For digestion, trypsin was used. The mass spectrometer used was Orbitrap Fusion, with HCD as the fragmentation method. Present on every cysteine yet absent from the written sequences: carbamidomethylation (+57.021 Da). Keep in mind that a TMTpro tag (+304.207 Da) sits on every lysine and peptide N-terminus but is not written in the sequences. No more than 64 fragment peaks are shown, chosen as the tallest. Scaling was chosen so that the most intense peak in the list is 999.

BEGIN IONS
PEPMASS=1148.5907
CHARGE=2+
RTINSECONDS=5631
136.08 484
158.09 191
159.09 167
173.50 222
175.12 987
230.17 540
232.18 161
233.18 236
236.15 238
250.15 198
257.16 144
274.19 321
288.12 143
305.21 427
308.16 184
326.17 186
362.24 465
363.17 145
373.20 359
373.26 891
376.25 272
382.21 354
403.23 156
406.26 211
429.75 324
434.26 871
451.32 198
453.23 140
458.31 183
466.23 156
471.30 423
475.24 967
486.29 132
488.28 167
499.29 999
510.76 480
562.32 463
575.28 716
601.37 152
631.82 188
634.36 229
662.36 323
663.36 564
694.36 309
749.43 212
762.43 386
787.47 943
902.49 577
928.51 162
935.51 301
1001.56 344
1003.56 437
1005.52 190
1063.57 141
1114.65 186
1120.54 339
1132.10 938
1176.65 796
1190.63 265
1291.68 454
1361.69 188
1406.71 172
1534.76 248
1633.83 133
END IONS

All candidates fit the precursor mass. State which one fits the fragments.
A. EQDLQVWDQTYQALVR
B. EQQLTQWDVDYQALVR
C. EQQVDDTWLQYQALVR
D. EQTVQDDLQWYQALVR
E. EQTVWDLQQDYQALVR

Option: D; peptide: EQTVQDDLQWYQALVR. b and y ions matched to peaks: 6 for A, 6 for B, 8 for C, 18 for D and 10 for E.

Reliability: 90%
Explained peaks:
- 136.08: imm. Y
- 158.09: y1-NH3
- 159.09: imm. W
- 175.12: y1
- 257.16: y2-NH3
- 274.19: y2
- 305.21: whole tag
- 363.17: internal-YQA
- 406.26: a1
- 434.26: b1
- 458.31: y4
- 562.32: b2
- 663.36: b3
- 749.43: y6
- 762.43: b4
- 935.51: y7
- 1005.52: b6
- 1063.57: y8
- 1120.54: b7
- 1176.65: y9
- 1291.68: y10
- 1361.69: b9
- 1406.71: y11
- 1534.76: y12
- 1633.83: y13